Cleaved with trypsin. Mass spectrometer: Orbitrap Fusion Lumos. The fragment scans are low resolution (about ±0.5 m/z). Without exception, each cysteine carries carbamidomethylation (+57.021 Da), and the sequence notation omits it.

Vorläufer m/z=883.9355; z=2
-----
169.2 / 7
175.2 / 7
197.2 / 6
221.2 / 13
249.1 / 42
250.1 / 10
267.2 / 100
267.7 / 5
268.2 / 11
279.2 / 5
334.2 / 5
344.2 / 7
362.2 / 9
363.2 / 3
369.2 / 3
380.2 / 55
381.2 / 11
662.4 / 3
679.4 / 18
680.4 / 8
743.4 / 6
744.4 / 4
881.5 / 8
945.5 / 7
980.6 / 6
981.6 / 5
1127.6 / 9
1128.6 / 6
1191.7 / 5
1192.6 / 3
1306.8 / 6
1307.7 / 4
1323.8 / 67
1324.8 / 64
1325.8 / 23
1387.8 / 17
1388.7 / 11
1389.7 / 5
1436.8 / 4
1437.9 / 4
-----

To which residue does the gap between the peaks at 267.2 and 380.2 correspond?
The observed gap, 113.0, agrees with the residue mass of leucine or isoleucine (L/I), 113.1.

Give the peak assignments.
175.2,y1 +R
369.2,y3 +GH
743.4,y6 +QM(+15.99)V
945.5,y8 +SD
1191.7,y10 +FV
1387.8,y12 +PV
267.2,b2 +EH
380.2,b3 +I
249.1,b2-H2O
362.2,b3-H2O
881.5,a8
381.2,b3 iso1
744.4,y6 iso1
1192.6,y10 iso1
1388.7,y12 iso1

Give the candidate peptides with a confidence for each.
EHIPVFVSDQM(+15.99)VGHR
How sure: confident